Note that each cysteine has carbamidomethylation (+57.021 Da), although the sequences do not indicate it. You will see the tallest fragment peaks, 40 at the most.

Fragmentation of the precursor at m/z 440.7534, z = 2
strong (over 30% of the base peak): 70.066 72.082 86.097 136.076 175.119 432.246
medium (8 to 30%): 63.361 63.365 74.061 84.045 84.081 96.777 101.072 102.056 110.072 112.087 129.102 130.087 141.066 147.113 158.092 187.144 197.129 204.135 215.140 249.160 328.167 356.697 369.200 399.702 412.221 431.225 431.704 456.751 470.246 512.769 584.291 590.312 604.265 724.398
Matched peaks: 175.119 = y1+, 724.398 = y6+, 158.092 = y1-NH3+, 432.246 = prec-NH3++, 74.061 = Imm-T, 86.097 = Imm-L/I, 112.087 = Imm-R-NH3, 136.076 = Imm-Y
Peptide: RATYLTR (very likely, 85%)
PTMs: none
Monoisotopic mass: 879.4926 Da
Precursor error: -0.5 ppm
Cleavages seen: 2 of 6
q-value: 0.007
Stretches of unproven order: A2-T6

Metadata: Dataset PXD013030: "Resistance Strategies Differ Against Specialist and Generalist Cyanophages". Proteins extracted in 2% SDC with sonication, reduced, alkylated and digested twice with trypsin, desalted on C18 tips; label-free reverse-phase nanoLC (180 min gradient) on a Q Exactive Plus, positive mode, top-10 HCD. Recorded for this sample: organism: Synechococcus; treatment: cyanophage infection. Proteolysis was carried out with trypsin. Fragmentation method: HCD.